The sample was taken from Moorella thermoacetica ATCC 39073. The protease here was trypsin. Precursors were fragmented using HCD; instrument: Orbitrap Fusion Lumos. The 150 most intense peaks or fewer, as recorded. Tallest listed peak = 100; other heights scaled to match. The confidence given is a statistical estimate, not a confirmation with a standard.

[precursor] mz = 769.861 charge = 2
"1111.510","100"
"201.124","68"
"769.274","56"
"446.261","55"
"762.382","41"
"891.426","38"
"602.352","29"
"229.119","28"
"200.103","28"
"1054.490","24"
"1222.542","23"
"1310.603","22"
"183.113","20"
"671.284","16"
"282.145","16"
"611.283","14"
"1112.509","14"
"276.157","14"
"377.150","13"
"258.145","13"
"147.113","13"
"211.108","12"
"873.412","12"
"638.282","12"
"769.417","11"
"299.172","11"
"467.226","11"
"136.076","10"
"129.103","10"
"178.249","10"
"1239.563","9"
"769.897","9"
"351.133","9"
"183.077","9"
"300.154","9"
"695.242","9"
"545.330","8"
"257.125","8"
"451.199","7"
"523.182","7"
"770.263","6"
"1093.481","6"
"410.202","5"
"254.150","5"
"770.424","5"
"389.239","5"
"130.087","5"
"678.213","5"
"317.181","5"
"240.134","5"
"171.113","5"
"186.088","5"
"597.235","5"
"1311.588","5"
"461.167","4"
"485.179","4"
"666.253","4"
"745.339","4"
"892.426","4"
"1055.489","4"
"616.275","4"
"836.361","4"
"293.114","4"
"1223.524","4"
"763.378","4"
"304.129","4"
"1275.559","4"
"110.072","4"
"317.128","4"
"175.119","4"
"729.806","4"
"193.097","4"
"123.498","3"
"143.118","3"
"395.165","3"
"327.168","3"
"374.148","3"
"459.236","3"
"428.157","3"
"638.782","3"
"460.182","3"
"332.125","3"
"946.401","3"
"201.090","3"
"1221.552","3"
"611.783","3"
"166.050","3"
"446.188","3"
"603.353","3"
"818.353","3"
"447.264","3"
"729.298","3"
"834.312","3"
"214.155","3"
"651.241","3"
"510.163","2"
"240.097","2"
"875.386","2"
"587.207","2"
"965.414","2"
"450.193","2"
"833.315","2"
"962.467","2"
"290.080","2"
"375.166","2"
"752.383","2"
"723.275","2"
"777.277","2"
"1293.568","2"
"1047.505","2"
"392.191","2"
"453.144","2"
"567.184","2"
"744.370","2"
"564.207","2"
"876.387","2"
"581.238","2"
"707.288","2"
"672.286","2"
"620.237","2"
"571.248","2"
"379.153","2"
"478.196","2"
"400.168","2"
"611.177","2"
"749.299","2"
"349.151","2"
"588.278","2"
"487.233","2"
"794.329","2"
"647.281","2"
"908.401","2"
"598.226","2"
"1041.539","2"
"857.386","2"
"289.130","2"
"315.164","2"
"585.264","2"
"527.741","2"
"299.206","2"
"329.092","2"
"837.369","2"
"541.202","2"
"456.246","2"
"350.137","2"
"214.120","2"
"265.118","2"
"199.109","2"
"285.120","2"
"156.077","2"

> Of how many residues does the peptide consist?
Number of residues: 14.

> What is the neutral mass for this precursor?
Neutral mass = 2 × (m/z − 1.00728) = 1537.707 Da.

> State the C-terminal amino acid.
Lysine (K)

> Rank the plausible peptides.
EVAQGYEC[Carbamidomethyl]GVGLEK (high)

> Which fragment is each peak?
{"129.103": "y1-H2O", "130.087": "y1-NH3", "136.076": "imm. Y", "143.118": "int. VA-CO", "147.113": "y1", "171.113": "int. VA", "186.088": "int. QG", "200.103": "int. AQ", "201.124": "a2", "211.108": "b2-H2O", "214.120": "int. GVG", "229.119": "b2", "257.125": "int. AQG", "258.145": "y2-H2O", "265.118": "int. YE-CO", "276.157": "y2", "282.145": "b3-H2O", "290.080": "int. EC[Carbamidomethyl]", "293.114": "int. YE", "299.172": "int. VAQ", "300.154": "b3", "317.128": "int. C[Carbamidomethyl]GV", "332.125": "int. GYE-H2O", "349.151": "int. QGY", "350.137": "int. GYE", "374.148": "int. C[Carbamidomethyl]GVG", "389.239": "y3", "410.202": "b4-H2O", "446.261": "y4", "447.264": "y4 iso1", "453.144": "int. YEC[Carbamidomethyl]", "467.226": "b5-H2O", "478.196": "int. QGYE", "510.163": "int. GYEC[Carbamidomethyl]", "545.330": "y5", "602.352": "y6", "603.353": "y6 iso1", "611.283": "y11-H2O^2+", "611.783": "y11-H2O^2+ iso1", "744.370": "y7-H2O", "762.382": "y7", "873.412": "y8-H2O", "891.426": "y8", "892.426": "y8 iso1", "1054.490": "y9", "1055.489": "y9 iso1", "1111.510": "y10", "1112.509": "y10 iso1", "1221.552": "y11-H2O", "1222.542": "y11-NH3", "1239.563": "y11", "1293.568": "y12-NH3", "1310.603": "y12"}